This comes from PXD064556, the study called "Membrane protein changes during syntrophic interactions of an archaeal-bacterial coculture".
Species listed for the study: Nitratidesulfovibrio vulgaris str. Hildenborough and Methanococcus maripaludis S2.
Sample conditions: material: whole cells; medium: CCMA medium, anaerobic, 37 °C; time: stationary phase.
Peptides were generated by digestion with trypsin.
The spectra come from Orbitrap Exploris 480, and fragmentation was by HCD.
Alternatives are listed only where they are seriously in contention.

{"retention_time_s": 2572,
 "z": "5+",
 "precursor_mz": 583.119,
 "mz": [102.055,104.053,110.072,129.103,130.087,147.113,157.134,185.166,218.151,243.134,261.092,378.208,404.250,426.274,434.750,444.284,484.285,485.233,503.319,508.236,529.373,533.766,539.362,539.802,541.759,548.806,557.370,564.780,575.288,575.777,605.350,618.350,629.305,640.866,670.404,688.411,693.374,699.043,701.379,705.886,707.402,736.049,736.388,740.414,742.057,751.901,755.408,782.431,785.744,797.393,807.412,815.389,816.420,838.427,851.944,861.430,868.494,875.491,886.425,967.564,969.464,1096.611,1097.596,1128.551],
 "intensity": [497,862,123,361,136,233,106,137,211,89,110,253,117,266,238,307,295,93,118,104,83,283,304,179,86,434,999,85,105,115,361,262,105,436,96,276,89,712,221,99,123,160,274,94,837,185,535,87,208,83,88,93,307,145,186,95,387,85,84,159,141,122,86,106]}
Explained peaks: 147.113 -> y1, 218.151 -> y2, 404.250 -> y4, 503.319 -> y5, 618.350 -> y6, 755.408 -> y7, 378.208 -> y7 2+, 868.494 -> y8, 434.750 -> y8 2+, 967.564 -> y9, 484.285 -> y9 2+, 1096.611 -> y10, 548.806 -> y10 2+, 605.350 -> y11 2+, 640.866 -> y12 2+, 699.043 -> y19 3+, 742.057 -> y20 3+, 785.744 -> y21 3+, 444.284 -> b4, 557.370 -> b5, 688.411 -> b6, 701.379 -> b12 2+, 751.901 -> b13 2+, 816.420 -> b14 2+, 851.944 -> b15 2+, 129.103 -> y1-H2O, 130.087 -> y1-NH3, 539.802 -> y10-H2O 2+, 426.274 -> b4-H2O, 539.362 -> b5-H2O, 670.404 -> b6-H2O, 807.412 -> b14-H2O 2+, 529.373 -> a5, 243.134 -> LE internal, 261.092 -> ME internal, 102.055 -> Imm-E, 104.053 -> Imm-M, 110.072 -> Imm-H
Sequences that fit:
* KTLTLMEGIREETEALEVLHDVSVAK, 99%
Mods: none
Molecular formula: C126H215N33O43S
Theoretical neutral mass: 2910.5372 Da
Backbone bonds with an ion: 17 of 25
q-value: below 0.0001
Protein: Aspartokinase (DVU_1913, Q72AS8)
Position in protein: 316-341
Precursor neutral mass: 2910.559 Da
Order not shown by the fragments: K1-T4, G8-E12, S23-V24